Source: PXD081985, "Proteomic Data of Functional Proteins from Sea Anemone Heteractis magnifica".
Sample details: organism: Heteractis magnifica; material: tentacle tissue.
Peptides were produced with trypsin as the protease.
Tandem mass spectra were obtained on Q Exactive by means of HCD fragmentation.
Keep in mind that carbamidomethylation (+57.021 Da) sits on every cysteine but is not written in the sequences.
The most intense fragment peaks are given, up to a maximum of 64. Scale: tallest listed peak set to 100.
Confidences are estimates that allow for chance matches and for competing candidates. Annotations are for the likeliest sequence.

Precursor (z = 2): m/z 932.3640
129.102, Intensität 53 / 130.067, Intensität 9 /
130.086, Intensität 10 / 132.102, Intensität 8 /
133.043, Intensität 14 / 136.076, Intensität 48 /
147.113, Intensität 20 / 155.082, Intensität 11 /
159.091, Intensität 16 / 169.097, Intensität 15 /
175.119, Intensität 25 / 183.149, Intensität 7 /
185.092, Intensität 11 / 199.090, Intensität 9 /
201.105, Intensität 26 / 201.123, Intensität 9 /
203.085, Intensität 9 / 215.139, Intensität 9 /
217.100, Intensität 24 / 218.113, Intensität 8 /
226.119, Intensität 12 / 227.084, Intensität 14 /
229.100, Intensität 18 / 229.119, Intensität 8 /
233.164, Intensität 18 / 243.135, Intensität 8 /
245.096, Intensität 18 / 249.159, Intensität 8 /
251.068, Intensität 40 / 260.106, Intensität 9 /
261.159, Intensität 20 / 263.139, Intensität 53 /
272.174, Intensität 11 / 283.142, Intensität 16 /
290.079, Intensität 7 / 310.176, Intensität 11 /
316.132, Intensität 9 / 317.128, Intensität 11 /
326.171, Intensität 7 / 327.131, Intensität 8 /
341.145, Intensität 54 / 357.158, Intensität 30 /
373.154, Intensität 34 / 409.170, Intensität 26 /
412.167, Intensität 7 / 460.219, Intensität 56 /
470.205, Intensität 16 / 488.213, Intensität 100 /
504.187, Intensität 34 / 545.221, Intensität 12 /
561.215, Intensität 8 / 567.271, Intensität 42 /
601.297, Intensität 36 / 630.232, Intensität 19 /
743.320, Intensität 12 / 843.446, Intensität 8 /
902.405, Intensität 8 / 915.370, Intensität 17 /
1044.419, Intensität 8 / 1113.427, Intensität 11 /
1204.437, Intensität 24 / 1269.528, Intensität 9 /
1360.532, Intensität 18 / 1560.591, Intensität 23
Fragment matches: {"y(1)-H2O": 129.102, "y(1)-NH3": 130.086, "C(cam) immonium": 133.043, "Y immonium": 136.076, "y(1)": 147.113, "a(2)": 217.100, "b(2)-H2O": 227.084, "b(2)": 245.096, "int(AGM)": 260.106, "y(2)": 310.176, "b(3)": 316.132, "int(GVC)": 317.128, "b(4)": 373.154, "y(3)": 470.205, "b(6)": 561.215, "y(4)": 630.232, "y(5)": 743.320, "y(7)": 915.370, "y(8)": 1044.419, "y(9)": 1204.437, "y(11)": 1360.532}
Best candidate: (+26)-AM(ox)AGMGVCEGDLCCYK (moderate, 80%) / (+26)-AMAGM(ox)GVCEGDLCCYK (very weak, 5%)
Same sequence; the site is what is uncertain.
Measured neutral mass: 1862.713 Da